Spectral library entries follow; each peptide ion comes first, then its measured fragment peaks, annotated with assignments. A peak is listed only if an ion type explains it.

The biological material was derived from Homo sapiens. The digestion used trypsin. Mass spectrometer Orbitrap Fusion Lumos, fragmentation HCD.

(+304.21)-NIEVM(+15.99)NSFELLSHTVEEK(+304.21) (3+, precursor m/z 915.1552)
x:451.3196 | y:1000 | annotation:y1; x:305.2141 | y:257 | annotation:whole tag; x:894.1553 | y:249 | annotation:precursor-CH4SO+++ isotope; x:909.5199 | y:239 | annotation:y5; x:680.3899 | y:225 | annotation:y9++; x:709.3976 | y:224 | annotation:y3; x:1133.6106 | y:223 | annotation:y7; x:120.0806 | y:207 | annotation:Imm-F; x:661.3839 | y:199 | annotation:b3; x:808.4724 | y:198 | annotation:y4;
x:760.4515 | y:194 | annotation:b4; x:448.1820 | y:164 | annotation:internal VM(+15.99)NS; x:580.3621 | y:126 | annotation:y2; x:893.8214 | y:109 | annotation:precursor-CH4SO+++; x:110.0711 | y:101 | annotation:Imm-H; x:419.2570 | y:87 | annotation:b1; x:532.3415 | y:85 | annotation:b2
Confidence: firm, 99%

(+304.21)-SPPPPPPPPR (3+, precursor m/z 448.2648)
x:392.2461 | y:1000 | annotation:b1; x:563.3295 | y:669 | annotation:y5; x:660.3821 | y:605 | annotation:y6; x:466.2769 | y:281 | annotation:y4; x:757.4346 | y:217 | annotation:y7; x:489.2986 | y:112 | annotation:b2; x:471.2887 | y:103 | annotation:b2-H2O; x:369.2242 | y:100 | annotation:y3; x:352.1976 | y:74 | annotation:y3-NH3; x:175.1188 | y:70 | annotation:y1;
x:305.2141 | y:68 | annotation:whole tag; x:195.1126 | y:54 | annotation:internal PP; x:476.2783 | y:51 | annotation:y9++; x:330.6949 | y:50 | annotation:y6++; x:546.3034 | y:47 | annotation:y5-NH3; x:282.1684 | y:41 | annotation:y5++; x:233.6420 | y:34 | annotation:y4++; x:379.2211 | y:33 | annotation:y7++; x:167.1178 | y:29 | annotation:internal PP-CO; x:255.1452 | y:27 | annotation:y2-NH3
Confidence: firm, 99%